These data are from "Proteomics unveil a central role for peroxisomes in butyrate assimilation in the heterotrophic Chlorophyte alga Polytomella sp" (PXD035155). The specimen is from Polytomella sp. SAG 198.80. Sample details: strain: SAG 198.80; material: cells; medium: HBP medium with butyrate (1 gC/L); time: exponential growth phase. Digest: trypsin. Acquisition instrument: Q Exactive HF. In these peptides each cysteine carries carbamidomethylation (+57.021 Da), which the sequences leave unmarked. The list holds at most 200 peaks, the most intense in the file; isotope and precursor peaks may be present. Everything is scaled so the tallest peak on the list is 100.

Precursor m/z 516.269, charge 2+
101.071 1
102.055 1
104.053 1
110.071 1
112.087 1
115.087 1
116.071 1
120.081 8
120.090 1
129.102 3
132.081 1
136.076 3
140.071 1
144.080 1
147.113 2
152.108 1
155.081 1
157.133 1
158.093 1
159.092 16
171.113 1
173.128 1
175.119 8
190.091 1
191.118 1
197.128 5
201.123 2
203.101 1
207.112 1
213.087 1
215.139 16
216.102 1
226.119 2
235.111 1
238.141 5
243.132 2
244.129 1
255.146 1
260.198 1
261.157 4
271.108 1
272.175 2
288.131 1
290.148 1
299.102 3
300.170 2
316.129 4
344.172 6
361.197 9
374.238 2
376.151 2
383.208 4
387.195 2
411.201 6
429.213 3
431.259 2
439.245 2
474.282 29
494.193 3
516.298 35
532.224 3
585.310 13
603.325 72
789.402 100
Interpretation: ELWELWR, 99%
Mods: none
Formula: C50H70N12O12
Theoretical neutral mass: 1030.5236 Da
Bonds covered: 5 of 6
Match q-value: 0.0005
Precursor neutral mass: 1030.523 Da
Order not fixed by the main ion series: E1-L2
Ion assignments:
102.055 a1
112.087 imm(R-NH3)
158.093 y1-NH3
159.092 imm(W)
175.119 y1
215.139 a2
243.132 b2
272.175 LW-CO internal
300.170 LW internal
316.129 WE internal
344.172 y2-NH3
361.197 y2
411.201 b3-H2O
429.213 b3
474.282 y3
585.310 y4-H2O
603.325 y4
789.402 y5